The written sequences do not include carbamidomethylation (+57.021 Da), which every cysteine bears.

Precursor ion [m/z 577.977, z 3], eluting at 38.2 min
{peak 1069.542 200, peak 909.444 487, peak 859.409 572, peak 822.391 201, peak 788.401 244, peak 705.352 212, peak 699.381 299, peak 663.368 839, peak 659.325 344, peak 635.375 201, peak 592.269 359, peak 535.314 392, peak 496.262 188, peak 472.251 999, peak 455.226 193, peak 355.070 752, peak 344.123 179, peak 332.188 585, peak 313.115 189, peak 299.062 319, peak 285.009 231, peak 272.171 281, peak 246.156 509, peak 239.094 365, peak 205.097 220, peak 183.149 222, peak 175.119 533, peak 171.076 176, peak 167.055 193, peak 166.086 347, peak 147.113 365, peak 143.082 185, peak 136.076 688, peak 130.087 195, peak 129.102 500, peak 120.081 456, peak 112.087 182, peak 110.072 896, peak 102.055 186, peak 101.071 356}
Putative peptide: RHLQQPLCNIPEAR
Chance of being right: 99%
Modified residues: only the fixed ones | Chemical formula: C73H122N26O21S | Share of listed intensity explained: 48% | Bonds covered: 8 of 13
Marked peaks:
101.071	Q immonium
102.055	E immonium
110.072	H immonium
112.087	R-NH3 immonium
175.119	y1
246.156	y2
332.188	b5^2
455.226	y4-NH3
472.251	y4
535.314	b4
635.375	a5
663.368	b5
699.381	y6
788.401	y13^2
859.409	y7
1069.542	y9

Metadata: The peptides result from digestion with trypsin. Run on Q Exactive HF, fragmented with HCD.